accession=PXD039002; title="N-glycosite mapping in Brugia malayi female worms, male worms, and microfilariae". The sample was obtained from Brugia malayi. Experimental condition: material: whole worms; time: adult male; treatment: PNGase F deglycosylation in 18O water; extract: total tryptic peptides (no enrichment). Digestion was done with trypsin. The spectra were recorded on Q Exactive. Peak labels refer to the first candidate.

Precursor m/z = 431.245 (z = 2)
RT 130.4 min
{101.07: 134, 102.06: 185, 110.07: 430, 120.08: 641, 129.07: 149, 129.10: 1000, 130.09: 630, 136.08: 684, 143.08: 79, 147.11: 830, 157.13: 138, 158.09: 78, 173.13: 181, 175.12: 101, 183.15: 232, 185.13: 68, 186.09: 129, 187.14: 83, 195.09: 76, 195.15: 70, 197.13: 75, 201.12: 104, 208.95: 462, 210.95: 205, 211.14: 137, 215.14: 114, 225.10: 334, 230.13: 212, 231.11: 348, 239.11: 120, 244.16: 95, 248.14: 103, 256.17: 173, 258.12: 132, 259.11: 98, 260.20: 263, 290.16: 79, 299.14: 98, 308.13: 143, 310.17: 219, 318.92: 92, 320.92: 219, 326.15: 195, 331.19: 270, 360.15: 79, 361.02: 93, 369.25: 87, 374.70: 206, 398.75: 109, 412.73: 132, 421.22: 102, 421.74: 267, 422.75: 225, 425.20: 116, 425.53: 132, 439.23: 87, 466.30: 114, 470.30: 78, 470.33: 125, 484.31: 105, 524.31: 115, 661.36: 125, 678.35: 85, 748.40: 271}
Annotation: Imm-H 110.07 | y1-18 129.10 | y1-17 130.09 | Imm-Y 136.08 | y1 147.11 | a2 173.13 | b2 201.12 | internal SHT-18 308.13 | y2 310.17 | internal SHT 326.15 | y5(2+) 331.19 | y6(2+) 374.70 | b4-18 421.22 | b4 439.23 | y4 524.31 | y5 661.36 | y6 748.40
Call: ISHTIYK, probability 99%
Elemental formula: C40H64N10O11 | Intensity explained: 43% | Bond coverage: 6 of 6 | Organism: Brugia malayi